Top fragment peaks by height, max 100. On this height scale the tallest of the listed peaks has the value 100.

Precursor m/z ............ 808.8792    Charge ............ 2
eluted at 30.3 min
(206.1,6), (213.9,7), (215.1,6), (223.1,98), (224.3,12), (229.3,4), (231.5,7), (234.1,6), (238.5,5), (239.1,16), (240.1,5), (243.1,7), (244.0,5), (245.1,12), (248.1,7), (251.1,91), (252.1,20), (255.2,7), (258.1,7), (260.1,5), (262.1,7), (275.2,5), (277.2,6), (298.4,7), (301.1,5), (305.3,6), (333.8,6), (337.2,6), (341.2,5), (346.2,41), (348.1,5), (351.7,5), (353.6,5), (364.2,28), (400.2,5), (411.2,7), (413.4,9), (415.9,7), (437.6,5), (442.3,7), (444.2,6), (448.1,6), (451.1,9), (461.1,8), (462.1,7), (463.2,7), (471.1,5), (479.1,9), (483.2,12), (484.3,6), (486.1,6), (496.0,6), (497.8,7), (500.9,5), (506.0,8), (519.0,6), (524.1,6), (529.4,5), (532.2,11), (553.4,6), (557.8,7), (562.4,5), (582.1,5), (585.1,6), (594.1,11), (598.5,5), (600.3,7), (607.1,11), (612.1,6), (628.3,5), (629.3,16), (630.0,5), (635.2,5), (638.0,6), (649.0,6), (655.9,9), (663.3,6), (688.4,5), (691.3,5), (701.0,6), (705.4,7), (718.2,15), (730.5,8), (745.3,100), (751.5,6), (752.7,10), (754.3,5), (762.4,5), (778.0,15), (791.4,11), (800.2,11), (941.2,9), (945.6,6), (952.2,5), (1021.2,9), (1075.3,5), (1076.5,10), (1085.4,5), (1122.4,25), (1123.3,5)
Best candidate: HLIMTSENNEWSR 0.99
Mods: none
Formula: C68H105N21O23S
Error: +1.6 ppm
Explained intensity: 31%
From protein: Uncharacterized protein YbdN (ybdN, O31436)
Taxon: Bacillus subtilis
Measured neutral mass: 1615.744 Da
Marked peaks:
| m/z | ion |
|---|---|
| 223.1 | a2 |
| 245.1 | y2-NH3 |
| 251.1 | b2 |
| 262.1 | y2 |
| 346.2 | b3-H2O |
| 364.2 | b3 |
| 448.1 | y3 |
| 691.3 | y5 |
| 1021.2 | y8 |
| 1122.4 | y9 |
| 1123.3 | y9 M+1 |

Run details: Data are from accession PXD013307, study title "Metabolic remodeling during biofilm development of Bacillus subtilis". Sample species: Bacillus subtilis subsp. subtilis NCIB 3610 = ATCC 6051 = DSM 10. The sample: strain: NCIB 3610; material: pellicle biofilm cells; time: 32 h. Enzyme used for proteolysis: trypsin. Ion dissociation was performed by HCD. Expect fragment mass errors of up to 0.5 m/z.